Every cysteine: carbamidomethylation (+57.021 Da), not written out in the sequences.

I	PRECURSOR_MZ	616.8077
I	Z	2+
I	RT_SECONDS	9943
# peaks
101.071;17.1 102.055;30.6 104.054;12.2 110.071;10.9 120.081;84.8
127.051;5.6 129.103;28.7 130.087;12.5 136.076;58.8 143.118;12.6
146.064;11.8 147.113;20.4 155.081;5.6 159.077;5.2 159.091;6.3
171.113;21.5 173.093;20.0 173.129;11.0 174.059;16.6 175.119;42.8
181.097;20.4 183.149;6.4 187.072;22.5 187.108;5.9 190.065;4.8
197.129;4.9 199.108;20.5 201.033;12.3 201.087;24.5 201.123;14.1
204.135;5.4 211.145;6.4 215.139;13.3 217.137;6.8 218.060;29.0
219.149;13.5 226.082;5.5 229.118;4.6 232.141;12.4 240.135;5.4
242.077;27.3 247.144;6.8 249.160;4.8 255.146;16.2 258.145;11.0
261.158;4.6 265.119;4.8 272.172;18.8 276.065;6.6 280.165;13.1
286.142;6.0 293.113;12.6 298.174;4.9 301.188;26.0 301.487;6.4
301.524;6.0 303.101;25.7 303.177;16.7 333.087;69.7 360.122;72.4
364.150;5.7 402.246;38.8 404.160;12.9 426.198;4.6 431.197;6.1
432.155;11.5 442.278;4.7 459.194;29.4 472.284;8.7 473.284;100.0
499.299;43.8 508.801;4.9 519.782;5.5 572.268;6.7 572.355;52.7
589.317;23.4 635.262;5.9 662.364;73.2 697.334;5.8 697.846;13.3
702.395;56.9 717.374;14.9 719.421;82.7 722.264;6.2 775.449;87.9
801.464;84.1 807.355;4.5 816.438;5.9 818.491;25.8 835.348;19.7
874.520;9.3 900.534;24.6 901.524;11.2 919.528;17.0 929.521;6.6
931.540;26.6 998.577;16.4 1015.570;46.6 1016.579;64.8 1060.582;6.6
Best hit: GCDVVLDWLR (prob. 99%)
Modifications: only the fixed ones
Theoretical neutral mass: 1231.6019 Da
Mass error: -0.9 ppm
Bonds covered: 6 of 9
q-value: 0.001
Stretches of unproven order: G1-C2, D7-L9
Fragment annotation: {"y6": 801.464, "b3": 333.087, "y5": 702.395, "y1": 175.119, "b2": 218.060, "y7": 900.534, "y4": 589.317, "a4": 404.160, "b4": 432.155, "immonium W": 159.091, "a2": 190.065}
Likely co-fragmented peptide: AEYEGDGIPTVFVAVAGR [z=3] - b2 201.087, y2 232.141, y3 303.177, b3 364.150, y4 402.246, y5 473.284, y6 572.355, y7 719.421, b7 722.264, y8 818.491, b8 835.348

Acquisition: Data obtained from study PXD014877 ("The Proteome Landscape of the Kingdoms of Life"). The sample: organism: Gallus gallus; fraction: high-pH fraction 7. Digestion: trypsin. MS instrument: Q Exactive | fragmentation: HCD.